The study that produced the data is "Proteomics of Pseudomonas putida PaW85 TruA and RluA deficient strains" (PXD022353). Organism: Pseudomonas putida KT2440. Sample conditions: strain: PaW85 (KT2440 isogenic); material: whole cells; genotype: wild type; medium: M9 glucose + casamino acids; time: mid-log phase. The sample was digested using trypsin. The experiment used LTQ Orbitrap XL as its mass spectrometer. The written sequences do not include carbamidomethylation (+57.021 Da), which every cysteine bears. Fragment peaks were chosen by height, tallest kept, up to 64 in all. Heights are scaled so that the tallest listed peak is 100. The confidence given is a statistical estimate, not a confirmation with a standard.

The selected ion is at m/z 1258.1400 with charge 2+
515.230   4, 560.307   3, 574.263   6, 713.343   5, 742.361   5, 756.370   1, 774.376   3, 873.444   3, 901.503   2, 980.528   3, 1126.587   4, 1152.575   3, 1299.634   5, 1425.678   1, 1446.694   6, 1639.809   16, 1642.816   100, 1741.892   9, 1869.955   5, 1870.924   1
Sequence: ISVSCVQVPVFFGDSFSVAVQSR
Reliability: 0.90
Modified residues: only the fixed ones
Formula: C113H175N29O34S
Monoisotopic mass: 2514.2577 Da
Mass error: +3.1 ppm
Residues the ladder does not order: I1-V6, P9-V10, G13-D14, S15-V18, A19-R23
Annotated peaks: 1642.816 is y15, 1741.892 is y16, 1446.694 is y13, 1869.955 is y17, 1299.634 is y12, 1152.575 is y11, 980.528 is y9, 560.307 is y5, 873.444 is b8, 774.376 is b7, 756.370 is b7-H2O